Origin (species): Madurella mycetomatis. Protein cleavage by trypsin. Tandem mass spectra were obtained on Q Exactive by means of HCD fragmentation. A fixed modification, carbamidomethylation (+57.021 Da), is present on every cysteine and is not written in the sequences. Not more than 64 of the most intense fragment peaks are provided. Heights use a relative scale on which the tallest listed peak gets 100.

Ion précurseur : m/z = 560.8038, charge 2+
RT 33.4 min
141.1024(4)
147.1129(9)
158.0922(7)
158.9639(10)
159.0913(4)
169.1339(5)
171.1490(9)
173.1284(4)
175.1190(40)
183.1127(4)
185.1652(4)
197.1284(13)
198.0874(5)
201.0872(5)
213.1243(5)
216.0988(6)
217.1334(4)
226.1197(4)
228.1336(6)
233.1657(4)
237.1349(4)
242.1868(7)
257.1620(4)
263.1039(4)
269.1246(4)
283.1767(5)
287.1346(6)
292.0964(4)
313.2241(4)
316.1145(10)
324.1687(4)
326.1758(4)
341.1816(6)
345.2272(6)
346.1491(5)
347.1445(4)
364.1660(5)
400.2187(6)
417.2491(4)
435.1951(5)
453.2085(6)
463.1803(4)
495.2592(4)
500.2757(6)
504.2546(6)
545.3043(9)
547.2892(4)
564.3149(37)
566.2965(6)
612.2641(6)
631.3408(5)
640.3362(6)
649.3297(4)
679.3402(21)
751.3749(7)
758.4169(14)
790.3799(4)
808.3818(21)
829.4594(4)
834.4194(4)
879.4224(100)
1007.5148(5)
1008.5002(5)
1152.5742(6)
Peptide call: LKAEDFLER
Estimated confidence: very strong
Elemental formula: C50H81N13O16; From protein: Uncharacterized protein (MMYC01_208325, A0A175VY99); Location: 97-105; Taxon: Madurella mycetomatis; Observed mass: 1119.593 Da; Specificity: one end was not made by the enzyme
Fragment annotation:
158.0922 → y1-17
175.1190 → y1
201.0872 → internal-AE
213.1243 → b4-17(2+)
242.1868 → b2
263.1039 → internal-DF
287.1346 → y2-17
313.2241 → b3
316.1145 → internal-AED
400.2187 → y3-17
417.2491 → y3
463.1803 → internal-AEDF
495.2592 → y8-18(2+)
547.2892 → y4-17
564.3149 → y4
679.3402 → y5
790.3799 → y6-18
808.3818 → y6
879.4224 → y7
1007.5148 → y8